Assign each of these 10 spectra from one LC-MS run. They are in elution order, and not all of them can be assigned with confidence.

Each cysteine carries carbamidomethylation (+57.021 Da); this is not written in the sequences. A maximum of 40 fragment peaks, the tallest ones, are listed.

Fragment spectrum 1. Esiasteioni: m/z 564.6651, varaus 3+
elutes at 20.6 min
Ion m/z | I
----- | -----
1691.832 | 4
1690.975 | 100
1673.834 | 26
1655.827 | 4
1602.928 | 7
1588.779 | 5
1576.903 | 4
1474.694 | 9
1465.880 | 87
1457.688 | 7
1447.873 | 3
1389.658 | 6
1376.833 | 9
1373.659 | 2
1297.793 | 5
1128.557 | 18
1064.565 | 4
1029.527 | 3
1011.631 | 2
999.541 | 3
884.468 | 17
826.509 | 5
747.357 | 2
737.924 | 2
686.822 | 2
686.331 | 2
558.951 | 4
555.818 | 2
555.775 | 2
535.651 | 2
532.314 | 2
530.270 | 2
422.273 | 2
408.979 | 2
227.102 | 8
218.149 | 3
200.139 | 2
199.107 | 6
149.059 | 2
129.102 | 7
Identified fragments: nothing assigned
Candidate peptides: unknown
Precursor neutral mass: 1690.973 Da

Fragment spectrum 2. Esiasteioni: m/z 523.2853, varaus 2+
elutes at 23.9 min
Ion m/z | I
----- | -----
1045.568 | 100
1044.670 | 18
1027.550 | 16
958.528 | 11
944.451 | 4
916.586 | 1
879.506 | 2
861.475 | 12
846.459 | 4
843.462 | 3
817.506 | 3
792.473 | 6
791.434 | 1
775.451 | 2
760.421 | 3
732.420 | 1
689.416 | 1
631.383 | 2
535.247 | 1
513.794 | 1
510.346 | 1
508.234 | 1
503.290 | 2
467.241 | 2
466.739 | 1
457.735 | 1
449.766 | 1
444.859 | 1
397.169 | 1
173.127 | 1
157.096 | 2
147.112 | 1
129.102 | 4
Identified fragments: 157.096 is a2, 397.169 is b4-H2O, 457.735 is b8 2+, 503.290 is y4, 631.383 is y5, 760.421 is y6, 843.462 is y7-H2O, 861.475 is y7, 958.528 is y8
Candidate peptides:
- SPTEKQRSL (99%)
Molecular formula: C43H76N14O16; Error: -0.3 ppm; Explained intensity: 18%; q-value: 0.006; Precursor neutral mass: 1044.556 Da
Probably mixed in: RPKKPGQSF, 2+, precursor 522.80. Ions: 510.346 is b4, 535.247 is y5, 791.434 is y7, 792.473 is b7, 879.506 is b8

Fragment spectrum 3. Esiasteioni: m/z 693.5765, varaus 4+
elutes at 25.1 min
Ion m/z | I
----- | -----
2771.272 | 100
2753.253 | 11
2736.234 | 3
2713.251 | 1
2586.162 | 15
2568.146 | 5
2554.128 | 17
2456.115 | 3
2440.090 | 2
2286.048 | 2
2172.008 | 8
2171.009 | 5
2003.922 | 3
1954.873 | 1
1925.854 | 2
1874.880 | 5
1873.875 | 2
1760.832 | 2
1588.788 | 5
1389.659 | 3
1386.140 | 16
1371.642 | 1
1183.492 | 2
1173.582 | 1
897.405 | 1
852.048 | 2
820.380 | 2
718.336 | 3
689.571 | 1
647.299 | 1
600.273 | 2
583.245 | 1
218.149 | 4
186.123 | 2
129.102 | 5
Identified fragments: nothing assigned
Candidate peptides: no confident match
Precursor neutral mass: 2770.277 Da

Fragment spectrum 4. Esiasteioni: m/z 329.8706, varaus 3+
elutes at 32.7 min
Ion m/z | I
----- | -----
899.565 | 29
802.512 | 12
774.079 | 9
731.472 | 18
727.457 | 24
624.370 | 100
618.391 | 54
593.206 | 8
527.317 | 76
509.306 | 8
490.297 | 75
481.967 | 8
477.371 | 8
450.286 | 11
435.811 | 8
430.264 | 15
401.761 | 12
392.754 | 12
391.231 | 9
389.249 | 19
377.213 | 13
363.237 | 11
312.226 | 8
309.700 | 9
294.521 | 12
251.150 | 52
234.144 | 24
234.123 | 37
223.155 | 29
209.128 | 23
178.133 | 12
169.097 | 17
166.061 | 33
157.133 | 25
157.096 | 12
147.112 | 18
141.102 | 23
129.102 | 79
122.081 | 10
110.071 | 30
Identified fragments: nothing assigned
Candidate peptides: no peptide assigned
Precursor neutral mass: 986.590 Da

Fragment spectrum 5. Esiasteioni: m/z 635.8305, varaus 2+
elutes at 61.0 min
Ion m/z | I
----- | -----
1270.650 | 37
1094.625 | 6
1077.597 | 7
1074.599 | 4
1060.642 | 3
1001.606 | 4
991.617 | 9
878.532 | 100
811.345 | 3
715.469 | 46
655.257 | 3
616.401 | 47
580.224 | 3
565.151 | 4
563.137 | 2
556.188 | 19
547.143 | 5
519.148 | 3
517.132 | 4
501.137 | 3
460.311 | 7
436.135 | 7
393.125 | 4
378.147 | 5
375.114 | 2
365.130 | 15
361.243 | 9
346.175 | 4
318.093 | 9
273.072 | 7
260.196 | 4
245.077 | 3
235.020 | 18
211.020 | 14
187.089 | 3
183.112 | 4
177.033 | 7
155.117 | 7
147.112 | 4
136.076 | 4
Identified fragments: nothing assigned
Candidate peptides: unknown
Precursor neutral mass: 1269.646 Da

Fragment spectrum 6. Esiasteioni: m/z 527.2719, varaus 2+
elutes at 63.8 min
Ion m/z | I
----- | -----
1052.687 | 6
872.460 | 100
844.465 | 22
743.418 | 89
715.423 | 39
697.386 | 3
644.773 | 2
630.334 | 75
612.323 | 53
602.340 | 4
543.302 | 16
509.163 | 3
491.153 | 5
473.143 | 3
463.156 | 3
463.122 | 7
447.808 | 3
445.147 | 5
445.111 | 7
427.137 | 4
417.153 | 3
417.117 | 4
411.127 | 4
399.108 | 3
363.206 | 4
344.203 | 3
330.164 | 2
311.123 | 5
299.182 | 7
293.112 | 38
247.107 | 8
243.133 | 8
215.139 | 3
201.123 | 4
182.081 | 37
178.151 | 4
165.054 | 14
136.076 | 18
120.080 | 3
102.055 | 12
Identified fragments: 102.055 is Imm-E, 120.080 is Imm-F, 136.076 is Imm-Y, 182.081 is y1, 201.123 is int. SL, 215.139 is int. LE-CO, 243.133 is int. LE, 293.112 is y2-H2O, 299.182 is b3, 311.123 is y2, 330.164 is int. SLE, 363.206 is b7-H2O 2+, 543.302 is b5, 602.340 is a6, 612.323 is b6-H2O, 630.334 is b6, 715.423 is a7, 743.418 is b7, 844.465 is a8, 872.460 is b8
Candidate peptides:
- RAAPFSLEY (95%)
Molecular formula: C49H72N12O14; Error: +0.1 ppm; Explained intensity: 85%; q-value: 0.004; Precursor neutral mass: 1052.529 Da

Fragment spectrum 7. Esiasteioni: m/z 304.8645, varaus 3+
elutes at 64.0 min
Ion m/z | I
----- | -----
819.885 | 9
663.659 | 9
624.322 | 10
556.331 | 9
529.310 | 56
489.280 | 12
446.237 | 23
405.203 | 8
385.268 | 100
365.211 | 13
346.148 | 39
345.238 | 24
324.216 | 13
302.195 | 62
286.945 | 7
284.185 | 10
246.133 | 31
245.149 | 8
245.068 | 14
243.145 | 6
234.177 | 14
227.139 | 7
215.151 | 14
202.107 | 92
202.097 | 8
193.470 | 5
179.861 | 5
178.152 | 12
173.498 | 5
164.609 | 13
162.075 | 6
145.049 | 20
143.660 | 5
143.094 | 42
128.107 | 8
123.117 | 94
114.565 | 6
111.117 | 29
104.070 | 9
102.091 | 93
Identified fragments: nothing assigned
Candidate peptides: not identified
Precursor neutral mass: 911.572 Da

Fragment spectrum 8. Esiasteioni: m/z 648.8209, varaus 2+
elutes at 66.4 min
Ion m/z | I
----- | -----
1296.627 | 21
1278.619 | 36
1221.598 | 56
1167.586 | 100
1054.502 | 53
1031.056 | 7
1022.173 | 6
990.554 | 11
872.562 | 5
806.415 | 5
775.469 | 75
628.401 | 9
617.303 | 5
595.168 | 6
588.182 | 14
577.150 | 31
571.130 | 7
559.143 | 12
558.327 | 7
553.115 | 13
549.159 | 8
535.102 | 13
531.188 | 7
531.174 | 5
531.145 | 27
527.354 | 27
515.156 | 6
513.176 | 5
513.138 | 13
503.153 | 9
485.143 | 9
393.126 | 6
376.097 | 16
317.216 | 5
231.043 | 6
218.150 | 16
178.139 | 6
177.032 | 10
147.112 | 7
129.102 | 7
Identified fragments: nothing assigned
Candidate peptides: no confident match
Precursor neutral mass: 1295.627 Da

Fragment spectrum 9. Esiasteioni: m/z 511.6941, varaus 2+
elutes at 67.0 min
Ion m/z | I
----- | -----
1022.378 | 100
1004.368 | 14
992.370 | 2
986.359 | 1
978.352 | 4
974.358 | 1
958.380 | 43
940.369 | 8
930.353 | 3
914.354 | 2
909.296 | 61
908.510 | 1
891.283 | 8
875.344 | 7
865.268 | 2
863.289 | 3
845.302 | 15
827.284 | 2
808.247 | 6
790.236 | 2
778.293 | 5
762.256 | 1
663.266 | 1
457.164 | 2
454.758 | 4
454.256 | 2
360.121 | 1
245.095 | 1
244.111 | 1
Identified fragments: nothing assigned
Candidate peptides: no confident match
Precursor neutral mass: 1021.374 Da

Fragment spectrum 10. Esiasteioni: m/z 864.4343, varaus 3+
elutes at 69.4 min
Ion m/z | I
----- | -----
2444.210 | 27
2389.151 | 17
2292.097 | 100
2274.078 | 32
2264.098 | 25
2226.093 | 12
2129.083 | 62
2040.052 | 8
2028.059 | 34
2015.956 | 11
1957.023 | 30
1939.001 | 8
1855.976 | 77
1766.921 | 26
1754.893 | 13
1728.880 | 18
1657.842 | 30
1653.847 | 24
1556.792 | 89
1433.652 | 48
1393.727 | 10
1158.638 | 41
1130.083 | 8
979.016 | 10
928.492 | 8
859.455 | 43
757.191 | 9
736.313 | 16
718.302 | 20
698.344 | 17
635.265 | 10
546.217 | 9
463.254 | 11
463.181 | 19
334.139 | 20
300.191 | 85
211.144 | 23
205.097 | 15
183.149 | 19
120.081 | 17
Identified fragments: nothing assigned
Candidate peptides: unknown
Precursor neutral mass: 2590.281 Da

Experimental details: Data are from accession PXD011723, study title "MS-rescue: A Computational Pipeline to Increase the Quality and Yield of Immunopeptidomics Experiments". organism=Homo sapiens. The sample: strain: Jurkat; material: cells; health: T-cell acute lymphoblastic leukemia; treatment: lysis with sodium deoxycholate; dose: 0.25% (w/v); extract: HLA class I immunoprecipitation (W6/32); fraction: pooled even fractions. Protease: none. MS/MS acquired on Orbitrap Fusion Lumos.